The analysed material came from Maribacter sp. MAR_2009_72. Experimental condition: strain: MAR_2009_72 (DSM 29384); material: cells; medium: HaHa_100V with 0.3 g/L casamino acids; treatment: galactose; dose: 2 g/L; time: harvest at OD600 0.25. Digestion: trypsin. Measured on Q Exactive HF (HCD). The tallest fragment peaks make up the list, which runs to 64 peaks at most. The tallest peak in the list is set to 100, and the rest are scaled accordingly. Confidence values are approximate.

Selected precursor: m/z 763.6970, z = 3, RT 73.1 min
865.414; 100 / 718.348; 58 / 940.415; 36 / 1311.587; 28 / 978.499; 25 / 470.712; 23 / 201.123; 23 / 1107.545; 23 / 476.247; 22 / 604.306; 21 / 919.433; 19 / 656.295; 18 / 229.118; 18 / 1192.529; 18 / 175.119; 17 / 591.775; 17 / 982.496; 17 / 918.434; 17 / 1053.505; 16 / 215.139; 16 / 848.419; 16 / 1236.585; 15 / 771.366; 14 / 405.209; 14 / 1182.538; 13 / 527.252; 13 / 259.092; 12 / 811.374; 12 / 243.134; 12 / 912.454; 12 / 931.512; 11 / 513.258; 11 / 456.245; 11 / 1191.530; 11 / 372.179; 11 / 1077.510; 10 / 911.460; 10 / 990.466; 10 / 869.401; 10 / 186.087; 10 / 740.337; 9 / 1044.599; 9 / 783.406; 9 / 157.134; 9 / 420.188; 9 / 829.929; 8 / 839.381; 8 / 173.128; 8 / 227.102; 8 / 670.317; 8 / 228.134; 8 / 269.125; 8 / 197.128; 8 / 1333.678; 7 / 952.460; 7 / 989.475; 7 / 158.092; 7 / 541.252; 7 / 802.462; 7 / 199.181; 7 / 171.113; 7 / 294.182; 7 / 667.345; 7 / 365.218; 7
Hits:
#1 TPEQHFAEIEEIFNQATER (prob. 99%)
Mods: none
Calculated mass: 2288.0709 Da
Mass error: -0.8 ppm
Observed mass: 2288.069 Da
Residues the ladder does not order: T1-F6, T17-E18
Matched peaks: y1-NH3 (158.092), a2 (171.113), y1 (175.119), internal EI-CO (215.139), internal PE (227.102), internal EI (243.134), internal EE (259.092), internal EIE (372.179), y3 (405.209), b8^2+ (470.712), y4 (476.247), b9^2+ (527.252), b10^2+ (591.775), y5 (604.306), b11^2+ (656.295), y6 (718.348), b6 (740.337), b7 (811.374), y7 (865.414), b8 (940.415), y8 (978.499), b9 (1053.505), y9 (1107.545), b10 (1182.538), y10 (1236.585), b11 (1311.587)